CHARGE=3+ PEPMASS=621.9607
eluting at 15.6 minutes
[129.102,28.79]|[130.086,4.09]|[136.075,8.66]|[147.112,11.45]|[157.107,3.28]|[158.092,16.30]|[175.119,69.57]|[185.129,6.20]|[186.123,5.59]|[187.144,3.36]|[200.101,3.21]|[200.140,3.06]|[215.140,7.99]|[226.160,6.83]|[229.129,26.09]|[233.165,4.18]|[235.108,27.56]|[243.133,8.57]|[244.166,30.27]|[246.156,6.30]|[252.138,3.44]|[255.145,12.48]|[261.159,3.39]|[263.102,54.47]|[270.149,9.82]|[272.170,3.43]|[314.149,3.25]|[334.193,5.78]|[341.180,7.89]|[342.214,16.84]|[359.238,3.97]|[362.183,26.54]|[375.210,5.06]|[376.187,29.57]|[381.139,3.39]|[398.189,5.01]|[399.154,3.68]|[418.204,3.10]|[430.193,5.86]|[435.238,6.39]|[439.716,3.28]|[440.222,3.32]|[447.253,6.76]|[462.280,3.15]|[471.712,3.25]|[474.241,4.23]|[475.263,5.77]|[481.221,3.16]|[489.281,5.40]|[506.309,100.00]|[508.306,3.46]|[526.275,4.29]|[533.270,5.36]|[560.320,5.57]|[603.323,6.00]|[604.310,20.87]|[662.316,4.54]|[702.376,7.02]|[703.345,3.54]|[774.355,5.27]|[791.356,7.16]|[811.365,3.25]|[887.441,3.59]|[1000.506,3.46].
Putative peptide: KLM[Oxidation]HM[Oxidation]ADTIEEGTMPK - probable, 90%
Monoisotopic mass: 1862.8576 Da
Precursor mass error: +1.4 ppm
Bonds covered: 8 of 15
Protein: Guanine nucleotide-binding protein G(t) subunit alpha-1 (Gnat1, P20612)
Measured neutral mass: 1862.860 Da
Ion assignments: 129.102 (y1-H2O), 130.086 (y1-NH3), 147.112 (y1), 244.166 (y2), 375.210 (y3), 430.193 (b7++), 462.280 (b4-CH4SO), 471.712 (b8-H2O++), 526.275 (b4), 533.270 (y5), 662.316 (y6), 791.356 (y7)

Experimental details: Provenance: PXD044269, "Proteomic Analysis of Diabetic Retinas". Sample organism: Mus musculus. Peptides were generated by digestion with trypsin. The fragmentation method was HCD, and the measurements were made on LTQ Orbitrap Velos.